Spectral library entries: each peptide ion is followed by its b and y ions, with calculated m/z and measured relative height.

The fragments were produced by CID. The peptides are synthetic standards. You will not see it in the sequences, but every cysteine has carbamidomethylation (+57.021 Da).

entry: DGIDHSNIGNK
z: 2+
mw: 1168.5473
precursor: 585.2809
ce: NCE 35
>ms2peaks
173.06 / 1 <b2>
261.16 / 3 <y2>
273.16 / 1 <y5 2+>
286.14 / 3 <b3>
313.13 / 1 <b6 2+>
318.18 / 7 <y3>
385.20 / 7 <y7 2+>
401.17 / 4 <b4>
431.26 / 4 <y4>
442.71 / 18 <y8 2+>
499.26 / 8 <y9 2+>
512.23 / 2 <b10 2+>
527.77 / 100 <y10 2+>
538.23 / 9 <b5>
545.30 / 9 <y5>
625.26 / 3 <b6>
632.34 / 19 <y6>
739.30 / 6 <b7>
769.40 / 20 <y7>
852.38 / 18 <b8>
884.42 / 20 <y8>
909.41 / 8 <b9>
997.51 / 1 <y9>
1023.45 / 7 <b10>

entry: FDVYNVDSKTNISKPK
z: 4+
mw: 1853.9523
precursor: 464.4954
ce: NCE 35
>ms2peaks
147.11 / 1 <y1>
191.46 / 1 <y5 3+>
230.15 / 1 <y4 2+>
244.17 / 4 <y2>
263.10 / 17 <b2>
263.16 / 17 <y7 3+>
286.69 / 1 <y5 2+>
305.86 / 1 <y8 3+>
334.87 / 10 <y9 3+>
343.71 / 1 <y6 2+>
362.17 / 7 <b3>
372.26 / 1 <y3>
373.21 / 6 <y10 3+>
394.24 / 3 <y7 2+>
406.23 / 9 <y11 3+>
444.25 / 6 <y12 3+>
458.28 / 3 <y8 2+>
459.29 / 6 <y4>
498.60 / 24 <y13 3+>
501.80 / 14 <y9 2+>
525.23 / 6 <b4>
531.63 / 69 <y14 3+>
559.31 / 100 <y10 2+>
569.97 / 23 <y15 3+>
570.29 / 23 <b15 3+>
572.38 / 1 <y5>
585.28 / 1 <b10 2+>
608.85 / 22 <y11 2+>
639.28 / 27 <b5>
642.30 / 3 <b11 2+>
665.87 / 19 <y12 2+>
686.42 / 1 <y6>
698.84 / 1 <b12 2+>
738.35 / 3 <b6>
742.36 / 1 <b13 2+>
747.40 / 7 <y13 2+>
787.47 / 1 <y7>
806.40 / 1 <b14 2+>
853.37 / 1 <b7>
854.45 / 1 <y15 2+>
940.40 / 1 <b8>
1068.50 / 1 <b9>
1169.55 / 1 <b10>

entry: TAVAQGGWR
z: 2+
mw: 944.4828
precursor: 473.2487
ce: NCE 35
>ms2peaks
173.09 / 31 <b2>
175.12 / 6 <y1>
238.12 / 1 <y4 2+>
272.16 / 36 <b3>
302.15 / 7 <y5 2+>
337.67 / 2 <y6 2+>
343.20 / 21 <b4>
361.20 / 5 <y2>
387.21 / 68 <y7 2+>
418.22 / 10 <y3>
422.72 / 5 <y8 2+>
528.28 / 4 <b6>
585.30 / 3 <b7>
603.30 / 49 <y5>
674.34 / 100 <y6>
771.38 / 4 <b8>
773.41 / 75 <y7>
844.44 / 1 <y8>